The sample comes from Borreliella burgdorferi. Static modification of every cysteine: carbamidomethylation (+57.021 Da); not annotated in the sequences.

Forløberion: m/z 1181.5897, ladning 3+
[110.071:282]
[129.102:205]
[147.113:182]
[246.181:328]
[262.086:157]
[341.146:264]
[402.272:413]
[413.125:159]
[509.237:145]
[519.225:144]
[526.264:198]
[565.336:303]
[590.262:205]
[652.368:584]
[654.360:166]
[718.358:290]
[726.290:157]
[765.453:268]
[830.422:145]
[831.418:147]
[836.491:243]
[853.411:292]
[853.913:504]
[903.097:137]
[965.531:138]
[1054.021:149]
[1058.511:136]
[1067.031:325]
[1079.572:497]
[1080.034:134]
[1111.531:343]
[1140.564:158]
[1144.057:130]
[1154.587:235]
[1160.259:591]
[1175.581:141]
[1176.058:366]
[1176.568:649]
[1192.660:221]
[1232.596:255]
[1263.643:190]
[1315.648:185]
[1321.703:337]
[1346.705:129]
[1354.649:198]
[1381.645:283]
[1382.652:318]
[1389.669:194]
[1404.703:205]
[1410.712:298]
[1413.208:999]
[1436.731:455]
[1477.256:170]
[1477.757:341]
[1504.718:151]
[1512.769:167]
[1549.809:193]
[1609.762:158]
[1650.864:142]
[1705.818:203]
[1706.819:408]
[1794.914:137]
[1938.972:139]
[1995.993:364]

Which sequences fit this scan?
TGVNM[Oxidation]AKPVSYVFHGGSGSTIDEINEALSYGVVK 99%

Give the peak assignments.
110.071 imm H; 129.102 y1-H2O; 147.113 y1; 246.181 y2; 262.086 int(NM[Oxidation]); 402.272 y4; 519.225 b5; 526.264 b6-CH4SO; 565.336 y5; 590.262 b6; 652.368 y6; 654.360 b7-CH4SO; 718.358 b7; 765.453 y7; 831.418 b16^2; 836.491 y8; 965.531 y9; 1054.021 b21^2; 1058.511 y21-NH3^2; 1067.031 y21^2; 1079.572 y10; 1111.531 b22^2; 1140.564 y22^2; 1160.259 p-CH4SO^3; 1175.581 p-H2O^3; 1176.058 b23^2; 1176.568 b23^2 isotope; 1192.660 y11; 1232.596 b24^2; 1263.643 b12; 1321.703 y12; 1346.705 b13-CH4SO; 1389.669 b27^2; 1404.703 y27-NH3^2; 1410.712 b13; 1413.208 y27^2; 1436.731 y13; 1477.256 y28^2; 1477.757 y28^2 isotope; 1512.769 y29^2; 1549.809 y14; 1650.864 y15; 1794.914 y17; 1938.972 y19; 1995.993 y20

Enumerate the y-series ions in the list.
y1, y2, y4, y5, y6, y7, y8, y9, y10, y11, y12, y13, y14, y15, y17, y19, y20, y21, y22, y27, y28 and y29.

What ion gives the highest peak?
m/z 1413.208 = y27^2; the last 27 residues (PVSYVFHGGSGSTIDEINEALSYGVVK), charge 2+.

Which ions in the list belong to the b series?
b5, b6, b7, b12, b13, b16, b21, b22, b23, b24 and b27.

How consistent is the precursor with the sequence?
Taking 1181.5872 as the calculated m/z, the error equals +2.1 ppm.